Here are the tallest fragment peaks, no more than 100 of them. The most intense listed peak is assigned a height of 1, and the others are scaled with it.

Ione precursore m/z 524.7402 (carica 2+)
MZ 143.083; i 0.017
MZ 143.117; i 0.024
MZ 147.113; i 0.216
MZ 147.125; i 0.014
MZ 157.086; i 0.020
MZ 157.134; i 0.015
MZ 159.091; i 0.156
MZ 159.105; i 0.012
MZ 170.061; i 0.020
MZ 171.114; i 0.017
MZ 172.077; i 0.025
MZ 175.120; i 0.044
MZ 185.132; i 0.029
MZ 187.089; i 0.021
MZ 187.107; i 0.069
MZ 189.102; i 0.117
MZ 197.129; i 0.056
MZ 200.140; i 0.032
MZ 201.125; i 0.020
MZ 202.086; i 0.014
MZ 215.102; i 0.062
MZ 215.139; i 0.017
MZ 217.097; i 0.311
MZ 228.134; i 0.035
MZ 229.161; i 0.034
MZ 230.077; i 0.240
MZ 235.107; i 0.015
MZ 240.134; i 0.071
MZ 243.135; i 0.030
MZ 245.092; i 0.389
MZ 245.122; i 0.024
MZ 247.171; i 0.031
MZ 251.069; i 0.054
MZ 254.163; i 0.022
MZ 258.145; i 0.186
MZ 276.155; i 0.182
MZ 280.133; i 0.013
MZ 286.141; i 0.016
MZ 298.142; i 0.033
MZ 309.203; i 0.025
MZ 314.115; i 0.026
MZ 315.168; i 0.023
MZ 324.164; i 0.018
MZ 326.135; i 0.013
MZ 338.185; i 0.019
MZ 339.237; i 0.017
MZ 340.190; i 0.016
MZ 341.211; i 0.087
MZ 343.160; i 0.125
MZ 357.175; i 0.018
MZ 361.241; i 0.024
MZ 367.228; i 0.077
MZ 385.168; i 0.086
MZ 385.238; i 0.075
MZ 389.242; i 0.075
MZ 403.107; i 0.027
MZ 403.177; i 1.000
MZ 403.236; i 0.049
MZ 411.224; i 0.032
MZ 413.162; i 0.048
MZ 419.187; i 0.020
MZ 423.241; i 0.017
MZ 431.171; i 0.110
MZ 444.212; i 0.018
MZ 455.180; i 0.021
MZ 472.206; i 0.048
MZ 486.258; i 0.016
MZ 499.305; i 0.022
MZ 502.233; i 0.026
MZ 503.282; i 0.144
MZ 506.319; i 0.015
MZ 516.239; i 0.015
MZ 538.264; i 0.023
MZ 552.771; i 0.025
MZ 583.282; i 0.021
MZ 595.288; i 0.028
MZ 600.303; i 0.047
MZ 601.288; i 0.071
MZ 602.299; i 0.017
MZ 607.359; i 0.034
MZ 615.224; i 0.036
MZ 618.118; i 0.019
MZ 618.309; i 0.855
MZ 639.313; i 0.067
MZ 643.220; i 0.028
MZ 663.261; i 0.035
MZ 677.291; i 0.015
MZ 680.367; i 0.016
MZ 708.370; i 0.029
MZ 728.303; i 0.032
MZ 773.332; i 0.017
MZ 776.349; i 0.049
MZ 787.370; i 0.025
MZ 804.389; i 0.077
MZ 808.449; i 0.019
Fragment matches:
ion	m/z
a3+	403.177
y5+	618.309
b2+	245.092
a2+	217.097
internal DN	230.077
y1+	147.113
y2-H2O+	258.145
y2+	276.155
imm W	159.091
y4+	503.282
internal DNL	343.160
b3+	431.171
y6+	804.389
y3+	389.242
y5-NH3+	601.288
b3-H2O+	413.162
internal DNLE	472.206
y5-H2O+	600.303
internal NL	228.134
internal NL-CO	200.140
internal LE	243.135
b5-NH3+	643.220
internal NLE	357.175
internal LE-CO	215.139
b6+	773.332
y4-NH3+	486.258
Likeliest peptide: D(-18.01)FWDNLEK - fairly confident
Modified residues: dehydration on D1; Molecular formula: C49H65N11O15; Precursor error: -0.3 ppm; Bonds covered: 6 of 7

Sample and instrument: The biological source of the sample is Mus musculus. Experimental condition: genotype: wild type; material: platelet releasate; treatment: thrombin 0.5 U/ml; time: 5 min; sex: male. Proteins were cut into peptides with trypsin. Acquisition details: instrument Q Exactive HF, fragmentation HCD.